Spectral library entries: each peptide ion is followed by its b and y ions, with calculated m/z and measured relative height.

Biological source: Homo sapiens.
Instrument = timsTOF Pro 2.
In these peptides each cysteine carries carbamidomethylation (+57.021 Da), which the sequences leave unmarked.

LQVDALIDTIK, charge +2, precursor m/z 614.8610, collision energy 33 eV
-----
{987.572, 100} = y9
{888.504, 76} = y8
{589.356, 50} = y5
{773.477, 41} = y7
{242.150, 38} = b2
{476.271, 31} = y4
{456.245, 25} = b4
{702.440, 24} = y6
{341.218, 21} = b3
{527.282, 21} = b5
{361.245, 20} = y3
{1115.631, 15} = y10
{640.366, 13} = b6
{969.525, 9} = b9
-----

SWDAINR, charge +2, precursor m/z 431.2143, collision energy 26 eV
-----
{588.310, 100} = y5
{473.283, 23} = y4
{402.246, 9} = y3
{774.389, 7} = y6
{274.119, 6} = b2
{389.146, 4} = b3
{289.162, 3} = y2
{573.267, 2} = b5
{460.183, 2} = b4
-----

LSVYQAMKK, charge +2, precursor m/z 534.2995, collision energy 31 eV
-----
{954.508, 100} = y8
{768.407, 84} = y6
{605.344, 54} = y5
{477.285, 48} = y4
{867.476, 37} = y7
{275.208, 23} = y2
{300.192, 18} = b3
{406.248, 18} = y3
{662.351, 16} = b6
{921.486, 8} = b8
{793.391, 3} = b7
-----